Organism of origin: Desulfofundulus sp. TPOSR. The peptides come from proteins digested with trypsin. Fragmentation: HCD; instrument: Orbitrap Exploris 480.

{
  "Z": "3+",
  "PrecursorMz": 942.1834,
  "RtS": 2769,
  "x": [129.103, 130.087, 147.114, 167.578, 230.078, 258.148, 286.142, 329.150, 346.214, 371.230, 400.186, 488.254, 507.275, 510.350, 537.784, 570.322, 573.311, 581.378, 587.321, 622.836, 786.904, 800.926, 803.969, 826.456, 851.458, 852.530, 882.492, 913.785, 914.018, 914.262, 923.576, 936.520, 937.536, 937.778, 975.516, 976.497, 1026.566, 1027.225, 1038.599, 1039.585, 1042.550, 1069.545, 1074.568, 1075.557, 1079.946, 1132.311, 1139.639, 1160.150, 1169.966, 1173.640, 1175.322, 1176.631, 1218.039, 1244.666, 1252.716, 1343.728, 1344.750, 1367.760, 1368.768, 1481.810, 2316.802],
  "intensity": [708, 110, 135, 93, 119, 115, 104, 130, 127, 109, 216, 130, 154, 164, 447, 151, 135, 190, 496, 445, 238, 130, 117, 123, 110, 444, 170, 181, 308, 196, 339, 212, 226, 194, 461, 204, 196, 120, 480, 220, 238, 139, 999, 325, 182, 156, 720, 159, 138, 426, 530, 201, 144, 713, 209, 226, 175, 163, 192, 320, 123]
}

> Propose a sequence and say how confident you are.
AALNHPELEVVAVNDLTDAGTLAHLLK (confidence 99%)

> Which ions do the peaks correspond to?
m/z 129.103: y1-H2O
m/z 130.087: y1-NH3
m/z 147.114: y1
m/z 230.078: internal ND
m/z 400.186: internal AVND
m/z 488.254: b9++
m/z 507.275: b5
m/z 537.784: b10++
m/z 570.322: y11++
m/z 581.378: y5
m/z 587.321: b11++
m/z 622.836: b12++
m/z 786.904: b15++
m/z 826.456: y16++
m/z 852.530: y8
m/z 923.576: y9
m/z 936.520: precursor-NH3+++
m/z 1038.599: y10
m/z 1074.568: b10
m/z 1139.639: y11
m/z 1173.640: b11
m/z 1244.666: b12
m/z 1252.716: y12
m/z 1343.728: b13
m/z 1367.760: y13
m/z 1368.768: y13 M+1
m/z 1481.810: y14

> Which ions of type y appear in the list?
y1, y5, y8, y9, y10, y11, y12, y13, y14 and y16.

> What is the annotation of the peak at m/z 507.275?
m/z 507.275 is labelled b5, which refers to the first 5 residues (AALNH), charge 1+.